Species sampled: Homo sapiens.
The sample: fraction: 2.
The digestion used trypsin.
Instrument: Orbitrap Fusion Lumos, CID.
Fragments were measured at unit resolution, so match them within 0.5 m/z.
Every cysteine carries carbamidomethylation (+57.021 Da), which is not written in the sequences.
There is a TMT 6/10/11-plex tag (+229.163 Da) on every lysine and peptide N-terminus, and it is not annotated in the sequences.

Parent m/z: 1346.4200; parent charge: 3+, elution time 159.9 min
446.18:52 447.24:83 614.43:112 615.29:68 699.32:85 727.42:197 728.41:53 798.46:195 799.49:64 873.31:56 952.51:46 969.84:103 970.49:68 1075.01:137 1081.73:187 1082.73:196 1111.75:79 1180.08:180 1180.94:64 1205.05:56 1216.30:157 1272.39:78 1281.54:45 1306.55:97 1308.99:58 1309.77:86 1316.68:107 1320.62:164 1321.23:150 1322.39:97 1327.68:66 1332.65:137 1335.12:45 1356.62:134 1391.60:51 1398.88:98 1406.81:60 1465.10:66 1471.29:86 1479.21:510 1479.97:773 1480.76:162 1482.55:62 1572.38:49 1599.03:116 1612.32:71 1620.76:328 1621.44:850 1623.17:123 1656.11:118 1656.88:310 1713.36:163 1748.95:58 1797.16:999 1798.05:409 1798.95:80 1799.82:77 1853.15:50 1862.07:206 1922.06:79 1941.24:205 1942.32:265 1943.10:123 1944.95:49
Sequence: SEPALAPADFVAPLAPLPIPSNLFVPTPVSSVRPQGR
Estimated confidence: 90%
Could also be: nothing close
Modified residues: only the fixed ones
Monoisotopic mass: 4036.2353 Da
Backbone bonds with an ion: 11 of 36
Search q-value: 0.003
Protein: Isoform 5 of Protein transport protein Sec16A (SEC16A, O15027-5)
Residues: 2205-2241
Taxon: Homo sapiens
Order not fixed by the main ion series: S1-E2, P3-A4, P7-D9, F10-V11, P13-A15, P16-I19, P20-T27, P28-V32, R33-R37
Annotated peaks: [(446.18, "b_2"), (614.43, "b_4"), (727.42, "b_5"), (728.41, "b_5 iso1"), (798.46, "b_6"), (969.84, "y_18^2+"), (1075.01, "y_20^2+ or y_31-H2O^3+"), (1081.73, "b_9"), (1082.73, "y_10"), (1180.08, "y_22^2+"), (1309.77, "b_11-H2O"), (1320.62, "y_25^2+"), (1327.68, "b_11"), (1398.88, "b_12"), (1479.21, "y_28^2+"), (1620.76, "y_31^2+"), (1656.11, "y_32^2+"), (1713.36, "b_32^2+"), (1748.95, "a_16"), (1862.07, "a_17")]